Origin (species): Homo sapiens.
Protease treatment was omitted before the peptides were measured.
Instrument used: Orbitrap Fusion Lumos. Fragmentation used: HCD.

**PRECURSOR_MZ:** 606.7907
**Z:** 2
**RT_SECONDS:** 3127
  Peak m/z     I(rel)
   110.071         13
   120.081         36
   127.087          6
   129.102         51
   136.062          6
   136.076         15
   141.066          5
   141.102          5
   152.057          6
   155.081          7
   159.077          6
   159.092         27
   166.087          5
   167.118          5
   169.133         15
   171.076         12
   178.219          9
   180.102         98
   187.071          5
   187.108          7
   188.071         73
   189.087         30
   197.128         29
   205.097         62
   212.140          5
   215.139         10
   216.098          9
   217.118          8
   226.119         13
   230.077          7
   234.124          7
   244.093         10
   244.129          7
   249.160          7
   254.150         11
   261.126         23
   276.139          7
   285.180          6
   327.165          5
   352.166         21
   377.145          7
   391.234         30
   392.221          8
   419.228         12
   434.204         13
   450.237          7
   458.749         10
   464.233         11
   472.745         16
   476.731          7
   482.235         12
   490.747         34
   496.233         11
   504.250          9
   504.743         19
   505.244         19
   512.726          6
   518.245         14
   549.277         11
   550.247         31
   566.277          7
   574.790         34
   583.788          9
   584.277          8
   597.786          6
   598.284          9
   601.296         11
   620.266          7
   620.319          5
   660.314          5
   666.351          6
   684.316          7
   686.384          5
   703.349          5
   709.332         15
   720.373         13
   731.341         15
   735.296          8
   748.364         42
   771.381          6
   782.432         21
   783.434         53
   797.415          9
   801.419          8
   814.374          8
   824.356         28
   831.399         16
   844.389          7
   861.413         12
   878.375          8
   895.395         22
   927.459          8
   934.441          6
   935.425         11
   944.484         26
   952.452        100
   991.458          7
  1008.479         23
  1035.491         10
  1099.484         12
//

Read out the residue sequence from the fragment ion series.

The 2+ precursor ion, m/z 606.7907, has neutral mass 1211.567 Da.

y series, read from the C-terminus, starting from water plus a proton (19.018):
y1 205.097: +186.079 = W
y2 352.166: +147.069 = F
y? 709.332: +357.166 = a gap of unknown composition
y? 824.356: +115.024 = D
y? 952.452: +128.096 = K
y? 1099.484: +147.032 = M(+15.99)
Remainder from the last y ion to MH+: 113.09 = L/I

b ladder from the N-terminus, baseline proton = 1.007:
b2 261.126: +260.119 = a gap, perhaps L/I + M(+15.99), or P + Y
b4 504.250: +243.124 = a gap, perhaps D + K, or R + S
b? 861.413: +357.163 = a gap of unknown composition
b? 1008.479: +147.066 = F
From the end of the b ladder to the whole peptide (MH+, less water): 186.08 = W

Reading, N- to C-terminus: LM[+15.9949]KD[357.163]FW (unresolved stretches are given as masses). Mass does not tell L from I, so L stands for either.

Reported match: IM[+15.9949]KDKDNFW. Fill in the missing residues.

- KDN: calculated 357.165, observed 357.163
Total: 1211.564 Da calculated, 1211.567 Da from the precursor.

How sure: 0.99
Peak assignments:
120.081,Imm-F
159.092,Imm-W
197.128,b2-CH4SO
205.097,y1
261.126,b2
352.166,y2
377.145,internal DNF
476.731,y7 2+
496.233,b8-NH3 2+
504.250,b4
504.743,b8 2+
505.244,b8 2+ M+1
518.245,y8-CH4SO 2+
550.247,y8 2+
574.790,prec-CH4SO 2+
597.786,prec-H2O 2+
709.332,y5
797.415,b7-CH4SO
824.356,y6
844.389,b7-NH3
861.413,b7
934.441,y7-H2O
935.425,y7-NH3
944.484,b8-CH4SO
952.452,y7
991.458,b8-NH3
1008.479,b8
1035.491,y8-CH4SO
1099.484,y8